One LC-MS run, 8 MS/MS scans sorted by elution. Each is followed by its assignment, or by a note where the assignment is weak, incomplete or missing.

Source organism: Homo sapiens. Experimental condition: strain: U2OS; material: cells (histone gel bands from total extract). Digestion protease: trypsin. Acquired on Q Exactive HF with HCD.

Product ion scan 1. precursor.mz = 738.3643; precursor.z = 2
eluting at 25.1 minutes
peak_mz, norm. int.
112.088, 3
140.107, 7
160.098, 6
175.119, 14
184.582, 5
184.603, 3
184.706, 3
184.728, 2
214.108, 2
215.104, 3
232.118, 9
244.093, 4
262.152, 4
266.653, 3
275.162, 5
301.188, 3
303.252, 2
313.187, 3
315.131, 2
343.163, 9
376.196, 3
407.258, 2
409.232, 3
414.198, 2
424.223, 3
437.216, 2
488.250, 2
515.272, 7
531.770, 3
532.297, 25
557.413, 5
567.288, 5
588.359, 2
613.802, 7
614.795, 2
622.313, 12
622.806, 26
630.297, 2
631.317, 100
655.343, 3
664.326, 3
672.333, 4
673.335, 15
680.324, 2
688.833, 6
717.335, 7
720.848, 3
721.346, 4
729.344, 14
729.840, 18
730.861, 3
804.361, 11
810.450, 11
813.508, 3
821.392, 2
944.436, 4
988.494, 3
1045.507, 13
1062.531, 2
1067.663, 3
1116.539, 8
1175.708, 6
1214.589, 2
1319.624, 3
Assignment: VDQAGK[+56.0262]SSDNRSR
Est. probability: 0.90
Formula: C57H98N22O24
Monoisotopic mass: 1474.7124 Da
Error: +1.1 ppm
Source protein: Cold-inducible RNA-binding protein (CIRBP, Q14011)
Species: Homo sapiens
Precursor neutral mass: 1474.714 Da
Annotation: 112.09: imm R-NH3 | 175.12: y1 | 215.10: b2 | 244.09: internal DQ | 262.15: y2 | 313.19: internal AGK[+56.0262] | 315.13: internal DQA | 343.16: b3 | 414.20: b4 | 515.27: y4-NH3 | 531.77: y9^2 | 532.30: y4 | 567.29: y10^2 | 622.31: y11-H2O^2 | 622.81: y11-NH3^2 | 630.30: y5-NH3 | 631.32: y11^2 | 655.34: b6 | 680.32: y12-NH3^2 | 688.83: y12^2 | 717.34: y6-NH3 | 804.36: y7-NH3 | 821.39: y7 | 944.44: b9 | 1045.51: y9-NH3 | 1062.53: y9 | 1116.54: y10-NH3 | 1214.59: b11

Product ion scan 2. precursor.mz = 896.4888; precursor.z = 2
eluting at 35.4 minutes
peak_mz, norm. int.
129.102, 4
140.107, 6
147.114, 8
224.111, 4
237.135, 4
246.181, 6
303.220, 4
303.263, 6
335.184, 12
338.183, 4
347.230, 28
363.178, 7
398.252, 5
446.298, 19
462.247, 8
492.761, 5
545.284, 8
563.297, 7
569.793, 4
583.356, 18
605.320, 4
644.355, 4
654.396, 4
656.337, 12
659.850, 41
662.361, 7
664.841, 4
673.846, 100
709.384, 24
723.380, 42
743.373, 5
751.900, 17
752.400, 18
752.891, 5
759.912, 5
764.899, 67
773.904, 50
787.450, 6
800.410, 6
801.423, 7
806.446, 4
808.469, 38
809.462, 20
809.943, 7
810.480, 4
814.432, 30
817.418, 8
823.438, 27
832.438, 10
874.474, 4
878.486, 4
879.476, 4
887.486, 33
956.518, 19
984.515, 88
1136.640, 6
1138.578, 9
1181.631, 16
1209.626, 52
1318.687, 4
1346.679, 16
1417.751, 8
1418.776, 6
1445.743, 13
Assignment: AVAREESGK[+56.0262]PGAHVTVK
Est. probability: 0.90
Formula: C77H130N24O25
Monoisotopic mass: 1790.9639 Da
Error: -0.5 ppm
Source protein: Heterogeneous nuclear ribonucleoproteins A2/B1 (HNRNPA2B1, P22626)
Species: Homo sapiens
Precursor neutral mass: 1790.963 Da
Annotation: 129.10: y1-H2O | 147.11: y1 | 237.14: internal HV | 246.18: y2 | 338.18: internal HVT | 347.23: y3 | 363.18: internal PGAH | 398.25: b4 | 446.30: y4 | 462.25: internal PGAHV | 492.76: b9^2 | 563.30: internal PGAHVT | 569.79: b11^2 | 583.36: y5 | 605.32: b12^2 | 654.40: y6 | 656.34: b6 | 664.84: b13-H2O^2 | 673.85: b13^2 | 723.38: b14^2 | 743.37: b7 | 764.90: b15-H2O^2 | 773.90: b15^2 | 808.47: y8 | 814.43: b16-H2O^2 | 823.44: b16^2 | 887.49: parent-H2O^2 | 956.52: a9 | 984.52: b9 | 1136.64: y11 | 1138.58: b11 | 1181.63: a12 | 1209.63: b12 | 1318.69: a13 | 1346.68: b13 | 1417.75: a14 | 1445.74: b14

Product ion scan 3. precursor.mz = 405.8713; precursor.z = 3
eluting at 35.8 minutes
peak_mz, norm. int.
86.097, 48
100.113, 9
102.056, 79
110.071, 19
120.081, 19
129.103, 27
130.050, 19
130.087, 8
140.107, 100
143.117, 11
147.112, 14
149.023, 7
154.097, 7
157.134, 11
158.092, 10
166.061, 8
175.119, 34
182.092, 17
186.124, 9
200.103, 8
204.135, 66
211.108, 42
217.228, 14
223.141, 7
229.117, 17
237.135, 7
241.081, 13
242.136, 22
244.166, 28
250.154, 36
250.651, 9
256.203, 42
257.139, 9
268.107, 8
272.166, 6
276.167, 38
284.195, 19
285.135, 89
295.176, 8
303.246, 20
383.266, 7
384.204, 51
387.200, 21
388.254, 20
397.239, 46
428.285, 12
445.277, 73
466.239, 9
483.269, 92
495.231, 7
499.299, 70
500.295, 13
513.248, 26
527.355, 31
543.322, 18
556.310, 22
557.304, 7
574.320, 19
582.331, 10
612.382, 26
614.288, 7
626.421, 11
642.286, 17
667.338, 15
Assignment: FHVEEEGK[+56.0262]GK
Est. probability: 0.90
Formula: C54H82N14O18
Monoisotopic mass: 1214.5932 Da
Error: -0.9 ppm
Source protein: Phosphoglycerate kinase 1 (PGK1, P00558)
Species: Homo sapiens
Precursor neutral mass: 1214.592 Da
Annotation: 102.06: imm E | 110.07: imm H | 120.08: imm F | 129.10: y1-H2O | 130.09: y1-NH3 | 147.11: y1 | 186.12: y2-H2O | 204.14: y2 | 223.14: y4^2 | 257.14: a2 | 285.14: b2 | 384.20: b3 | 388.25: y3 | 445.28: y4 | 466.24: y8^2 | 495.23: b4-H2O | 513.25: b4 | 556.31: y5-H2O | 574.32: y5 | 642.29: b5

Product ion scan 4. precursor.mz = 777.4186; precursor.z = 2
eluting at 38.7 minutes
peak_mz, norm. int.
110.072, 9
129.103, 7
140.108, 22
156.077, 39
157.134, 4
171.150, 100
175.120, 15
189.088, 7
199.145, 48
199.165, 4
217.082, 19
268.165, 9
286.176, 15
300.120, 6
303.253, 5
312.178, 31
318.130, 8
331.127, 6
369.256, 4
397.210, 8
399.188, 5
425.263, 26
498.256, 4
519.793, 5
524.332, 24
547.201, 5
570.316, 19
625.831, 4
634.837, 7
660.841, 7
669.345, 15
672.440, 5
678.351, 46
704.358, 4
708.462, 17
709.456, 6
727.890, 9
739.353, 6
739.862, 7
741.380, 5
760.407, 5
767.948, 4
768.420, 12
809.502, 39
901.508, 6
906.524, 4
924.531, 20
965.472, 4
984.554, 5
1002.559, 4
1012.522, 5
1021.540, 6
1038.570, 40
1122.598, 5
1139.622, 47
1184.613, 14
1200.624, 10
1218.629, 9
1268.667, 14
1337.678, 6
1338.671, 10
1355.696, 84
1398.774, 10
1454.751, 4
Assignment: VVSETNDTK[+56.0262]VLRH
Est. probability: 0.90
Formula: C66H112N20O23
Monoisotopic mass: 1552.8209 Da
Error: +1.1 ppm
Source protein: Keratin, type I cytoskeletal 18 (KRT18, P05783)
Species: Homo sapiens
Precursor neutral mass: 1552.823 Da
Annotation: 110.07: imm H | 156.08: y1 | 171.15: a2 | 189.09: internal SE-CO | 199.15: b2 | 217.08: internal SE | 268.17: b3-H2O | 286.18: b3 | 300.12: internal SET-H2O | 312.18: y2 | 318.13: internal SET | 331.13: internal TND | 397.21: b4-H2O | 425.26: y3 | 498.26: b5-H2O | 519.79: y8^2 | 524.33: y4 | 570.32: y9^2 | 625.83: y10-H2O^2 | 634.84: y10^2 | 669.35: y11-H2O^2 | 678.35: y11^2 | 708.46: y5 | 727.89: y12^2 | 768.42: parent-H2O^2 | 809.50: y6 | 906.52: y7-H2O | 924.53: y7 | 1021.54: y8-NH3 | 1038.57: y8 | 1122.60: y9-NH3 | 1139.62: y9 | 1268.67: y10 | 1337.68: y11-H2O | 1338.67: y11-NH3 | 1355.70: y11 | 1398.77: b12 | 1454.75: y12

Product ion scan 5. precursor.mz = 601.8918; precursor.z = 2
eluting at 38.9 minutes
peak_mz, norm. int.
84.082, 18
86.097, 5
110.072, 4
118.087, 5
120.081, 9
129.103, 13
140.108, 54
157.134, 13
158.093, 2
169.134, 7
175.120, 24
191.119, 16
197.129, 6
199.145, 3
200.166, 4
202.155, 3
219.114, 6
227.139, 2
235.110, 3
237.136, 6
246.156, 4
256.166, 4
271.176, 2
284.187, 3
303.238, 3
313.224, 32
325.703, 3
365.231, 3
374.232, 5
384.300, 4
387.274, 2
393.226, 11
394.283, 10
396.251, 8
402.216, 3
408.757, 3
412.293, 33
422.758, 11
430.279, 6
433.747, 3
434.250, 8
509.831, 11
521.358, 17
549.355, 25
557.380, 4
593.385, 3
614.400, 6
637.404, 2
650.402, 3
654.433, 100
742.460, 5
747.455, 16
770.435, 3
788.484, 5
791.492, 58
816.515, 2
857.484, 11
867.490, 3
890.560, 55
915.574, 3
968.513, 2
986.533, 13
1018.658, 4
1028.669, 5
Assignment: K[+56.0262]KVHPAVVIR
Est. probability: 0.80
Also possible: [+56.0262]-KKVHPAVVIR (confidence 0.05); KK[+56.0262]VHPAVVIR (confidence 0.05)
These differ only in where the modification sits.
Source protein: Large ribosomal subunit protein uL14 (RPL23, P62829)
Species: Homo sapiens
Precursor neutral mass: 1201.769 Da
Annotation for the leading candidate: 84.08: imm K-NH3 | 86.10: imm L/I | 110.07: imm H | 157.13: a1 | 158.09: y1-NH3 | 175.12: y1 | 199.15: internal VV | 237.14: internal VH | 271.18: y2-NH3 | 313.22: b2 | 365.23: internal KVH | 384.30: a3 | 387.27: y3 | 394.28: b3-H2O | 396.25: y7^2 | 408.76: b7^2 | 412.29: b3 | 509.83: y9^2 | 521.36: a4 | 549.36: b4 | 557.38: y5 | 593.39: parent-NH3^2 | 637.40: y6-NH3 | 654.43: y6 | 791.49: y7 | 816.52: b7 | 890.56: y8 | 915.57: b8 | 1018.66: y9 | 1028.67: b9

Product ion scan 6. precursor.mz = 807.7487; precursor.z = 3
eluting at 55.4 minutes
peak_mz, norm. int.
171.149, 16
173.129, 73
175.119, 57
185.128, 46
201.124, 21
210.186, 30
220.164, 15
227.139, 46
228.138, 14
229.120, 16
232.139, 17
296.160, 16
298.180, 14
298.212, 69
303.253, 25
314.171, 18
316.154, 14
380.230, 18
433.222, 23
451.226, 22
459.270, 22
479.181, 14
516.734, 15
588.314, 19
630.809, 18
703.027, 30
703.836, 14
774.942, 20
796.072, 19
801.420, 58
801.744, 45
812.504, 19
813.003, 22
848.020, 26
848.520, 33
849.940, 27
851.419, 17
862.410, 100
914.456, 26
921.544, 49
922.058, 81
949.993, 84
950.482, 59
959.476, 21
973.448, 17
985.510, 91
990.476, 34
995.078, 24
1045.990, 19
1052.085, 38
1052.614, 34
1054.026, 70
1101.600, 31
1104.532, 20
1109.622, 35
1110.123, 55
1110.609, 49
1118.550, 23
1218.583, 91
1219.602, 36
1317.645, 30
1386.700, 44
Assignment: EK[+56.0262]HAAEVARDNLAEELEGVAGR at M+1
Est. probability: 0.40
Also possible: other (confidence 0.60)
Precursor neutral mass: 2420.224 Da (M+1 peak)
Annotation: 175.12: y1 | 232.14: y2 | 296.16: b2-H2O | 314.17: b2 | 433.22: b3-H2O | 451.23: b3 | 459.27: y5 | 588.31: y6 | 630.81: b11-NH3^2 | 801.42: parent-H2O^3 | 801.74: parent-NH3^3 | 849.94: y16^2 | 851.42: b15-H2O^2 | 914.46: y17^2 | 949.99: y18^2 | 959.48: y9 | 985.51: y19^2 | 1054.03: y20^2

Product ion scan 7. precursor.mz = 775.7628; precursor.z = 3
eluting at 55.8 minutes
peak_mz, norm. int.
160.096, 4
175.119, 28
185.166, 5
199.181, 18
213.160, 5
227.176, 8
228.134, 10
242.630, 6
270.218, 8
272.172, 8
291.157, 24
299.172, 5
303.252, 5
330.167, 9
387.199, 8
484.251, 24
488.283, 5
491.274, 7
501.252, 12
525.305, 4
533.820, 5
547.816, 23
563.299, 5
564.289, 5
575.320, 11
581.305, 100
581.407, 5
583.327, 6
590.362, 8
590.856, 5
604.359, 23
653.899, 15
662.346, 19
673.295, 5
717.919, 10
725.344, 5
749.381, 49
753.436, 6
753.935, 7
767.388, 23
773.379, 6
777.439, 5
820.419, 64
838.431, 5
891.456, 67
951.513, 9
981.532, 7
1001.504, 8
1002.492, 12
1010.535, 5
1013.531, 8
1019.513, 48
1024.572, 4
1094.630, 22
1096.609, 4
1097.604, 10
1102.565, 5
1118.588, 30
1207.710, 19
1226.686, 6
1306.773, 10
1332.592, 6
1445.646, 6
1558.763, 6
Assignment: KKPAGPSVSELIVQAASSSK[+56.0262]ER
Est. probability: 0.90
Formula: C100H173N29O34
Monoisotopic mass: 2324.2700 Da
Error: -1.5 ppm
Source protein: Histone H1.1 (H1-1, Q02539)
Species: Homo sapiens
Precursor neutral mass: 2324.267 Da
Annotation: 175.12: y1 | 185.17: internal IV-CO | 199.18: internal LI-CO | 213.16: internal IV | 227.18: internal LI | 228.13: internal VQ | 299.17: internal VQA | 330.17: internal SEL | 488.28: y3 | 491.27: b10^2 | 501.25: y9-H2O^2 | 547.82: b11^2 | 575.32: y4 | 604.36: b12^2 | 653.90: b13^2 | 662.35: y5 | 717.92: b14^2 | 749.38: y6 | 753.44: b15^2 | 753.94: b15^2+i | 820.42: y7 | 891.46: y8 | 981.53: b10 | 1001.50: y9-H2O | 1002.49: y9-NH3 | 1019.51: y9 | 1094.63: b11 | 1118.59: y10 | 1207.71: b12 | 1306.77: b13

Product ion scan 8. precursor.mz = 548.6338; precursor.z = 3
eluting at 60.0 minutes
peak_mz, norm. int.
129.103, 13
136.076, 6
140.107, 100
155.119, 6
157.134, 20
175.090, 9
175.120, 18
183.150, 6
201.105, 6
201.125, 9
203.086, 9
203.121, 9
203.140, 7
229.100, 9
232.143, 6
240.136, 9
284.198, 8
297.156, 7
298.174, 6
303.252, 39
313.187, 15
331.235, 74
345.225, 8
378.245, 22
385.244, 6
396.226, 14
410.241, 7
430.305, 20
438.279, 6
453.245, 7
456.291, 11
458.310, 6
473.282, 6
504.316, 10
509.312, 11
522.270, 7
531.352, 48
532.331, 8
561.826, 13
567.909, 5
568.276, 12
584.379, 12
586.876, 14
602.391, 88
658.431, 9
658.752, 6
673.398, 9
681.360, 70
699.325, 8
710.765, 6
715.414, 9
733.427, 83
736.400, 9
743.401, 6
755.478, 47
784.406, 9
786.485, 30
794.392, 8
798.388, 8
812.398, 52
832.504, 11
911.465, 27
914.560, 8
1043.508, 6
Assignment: LPAAGVGDMVMATVK[+56.0262]K
Est. probability: 0.85
Also possible: other (confidence 0.15)
Formula: C72H126N18O21S2
Monoisotopic mass: 1642.8786 Da
Error: +0.6 ppm
Source protein: Large ribosomal subunit protein uL14 (RPL23, P62829)
Species: Homo sapiens
Precursor neutral mass: 1642.880 Da
Annotation: 129.10: y1-H2O | 175.09: internal MA-CO | 183.15: a2 | 201.13: internal TV | 203.09: internal MA | 240.14: internal PAA | 284.20: internal VK[+56.0262] | 297.16: internal PAAG | 331.24: y2 | 385.24: internal TVK[+56.0262] | 396.23: internal PAAGV | 410.24: b5 | 430.31: y3 | 453.25: internal PAAGVG | 509.31: b6 | 531.35: y4 | 584.38: y5-H2O | 602.39: y5 | 681.36: b8 | 715.41: y6-H2O | 733.43: y6 | 784.41: a9 | 794.39: b9-H2O | 812.40: b9 | 832.50: y7 | 911.47: b10